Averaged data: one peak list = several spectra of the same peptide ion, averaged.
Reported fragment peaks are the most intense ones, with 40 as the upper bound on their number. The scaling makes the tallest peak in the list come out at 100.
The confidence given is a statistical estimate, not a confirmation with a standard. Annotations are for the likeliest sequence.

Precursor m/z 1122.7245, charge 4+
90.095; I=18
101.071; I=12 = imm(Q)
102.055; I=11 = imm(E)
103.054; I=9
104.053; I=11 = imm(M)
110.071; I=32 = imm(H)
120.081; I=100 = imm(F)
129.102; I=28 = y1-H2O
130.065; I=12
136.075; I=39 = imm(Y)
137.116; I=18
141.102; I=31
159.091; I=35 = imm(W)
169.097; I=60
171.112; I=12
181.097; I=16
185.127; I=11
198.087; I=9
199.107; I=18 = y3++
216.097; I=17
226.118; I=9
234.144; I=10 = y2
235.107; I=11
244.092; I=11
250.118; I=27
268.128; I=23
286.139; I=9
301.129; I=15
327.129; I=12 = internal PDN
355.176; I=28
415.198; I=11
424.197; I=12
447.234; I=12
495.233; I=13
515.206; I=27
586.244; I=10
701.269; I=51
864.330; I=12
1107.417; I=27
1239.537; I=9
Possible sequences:
* AKDGEHQTVM[+15.9949]MGWTGDN[+0.9840]GDPDNFFATLFSC[+57.0215]AASEQGSNYSK	40%
* AKDGEHQTVM[+15.9949]MGWTGDNGDPDN[+0.9840]FFATLFSC[+57.0215]AASEQGSNYSK	5%
* AKDGEHQTVM[+15.9949]MGWTGDNGDPDNFFATLFSC[+57.0215]AASEQGSN[+0.9840]YSK	5%
* AKDGEHQTVMM[+15.9949]GWTGDNGDPDN[+0.9840]FFATLFSC[+57.0215]AASEQGSNYSK	5%
The doubt is over which residue is modified.

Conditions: Source species: Escherichia coli. Fragmentation: HCD.